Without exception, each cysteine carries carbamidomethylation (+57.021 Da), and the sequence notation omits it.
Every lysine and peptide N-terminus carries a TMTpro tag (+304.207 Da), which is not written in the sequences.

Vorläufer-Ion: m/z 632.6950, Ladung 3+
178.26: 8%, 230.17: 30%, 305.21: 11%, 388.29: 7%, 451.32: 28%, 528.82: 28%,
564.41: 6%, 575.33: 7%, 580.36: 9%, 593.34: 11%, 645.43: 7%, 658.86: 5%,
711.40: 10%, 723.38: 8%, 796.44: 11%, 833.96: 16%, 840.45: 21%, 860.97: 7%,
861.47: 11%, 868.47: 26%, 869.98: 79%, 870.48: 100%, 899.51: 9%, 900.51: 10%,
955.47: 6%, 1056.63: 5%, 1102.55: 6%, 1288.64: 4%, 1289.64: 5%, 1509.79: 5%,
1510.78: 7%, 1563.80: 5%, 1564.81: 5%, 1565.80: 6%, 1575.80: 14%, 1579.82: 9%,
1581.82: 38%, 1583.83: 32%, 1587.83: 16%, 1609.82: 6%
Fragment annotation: y1 at 451.32, y2 at 580.36, y3 at 711.40, y4 at 840.45, y5 at 955.47, y6 at 1102.55, b4 at 1056.63, b4++ at 528.82, b5++ at 593.34, b6++ at 658.86, b7++ at 723.38, tag ion at 305.21
Likeliest peptide: GKFDEMEK (99%)
Mods: only the fixed ones; Molecular formula: C66[13C]21H141N13[15N]6O24S; Calculated monoisotopic mass: 1895.0644 Da; Precursor mass error: -0.7 ppm; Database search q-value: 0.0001; Taxon: Mus musculus; Neutral mass: 1895.063 Da; Order not fixed by the main ion series: G1-K2

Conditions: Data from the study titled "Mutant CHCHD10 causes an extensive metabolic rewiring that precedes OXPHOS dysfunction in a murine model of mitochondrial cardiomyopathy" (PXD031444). The sample material stems from Mus musculus. Conditions of this sample: material: heart. enzyme=trypsin. The instrument in this experiment was Orbitrap Fusion Lumos; ions were fragmented by HCD.